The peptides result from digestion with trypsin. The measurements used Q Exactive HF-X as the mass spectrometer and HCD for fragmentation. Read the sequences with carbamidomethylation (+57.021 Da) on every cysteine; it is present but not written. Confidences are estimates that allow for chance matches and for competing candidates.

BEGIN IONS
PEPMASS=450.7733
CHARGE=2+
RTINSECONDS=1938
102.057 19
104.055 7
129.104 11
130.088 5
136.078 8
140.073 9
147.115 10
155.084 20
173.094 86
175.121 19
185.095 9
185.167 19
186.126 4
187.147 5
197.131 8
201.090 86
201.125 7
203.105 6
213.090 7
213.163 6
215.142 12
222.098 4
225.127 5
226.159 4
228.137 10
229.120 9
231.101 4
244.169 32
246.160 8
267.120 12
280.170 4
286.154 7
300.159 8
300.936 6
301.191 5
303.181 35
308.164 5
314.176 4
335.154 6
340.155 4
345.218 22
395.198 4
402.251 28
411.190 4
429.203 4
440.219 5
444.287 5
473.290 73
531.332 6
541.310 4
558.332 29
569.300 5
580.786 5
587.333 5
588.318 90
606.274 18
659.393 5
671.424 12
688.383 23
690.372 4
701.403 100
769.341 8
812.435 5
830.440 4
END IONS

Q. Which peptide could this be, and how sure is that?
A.
1) VLTNNLAR (0.98)

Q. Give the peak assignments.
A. 473.290 -> y4, 688.383 -> y6, 175.121 -> y1, 185.167 -> a2, 246.160 -> y2, 213.163 -> b2, 587.333 -> y5

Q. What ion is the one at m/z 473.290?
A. That's y4 at m/z 473.290, in other words the last 4 residues (NLAR), charge 1+.

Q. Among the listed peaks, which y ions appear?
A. y1, y2, y4, y5 and y6.

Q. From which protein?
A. Cell division protein FtsL (ftsL, A0AAW9JUA3, Carnobacterium maltaromaticum), residues 2 to 9.

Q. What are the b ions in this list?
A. b2.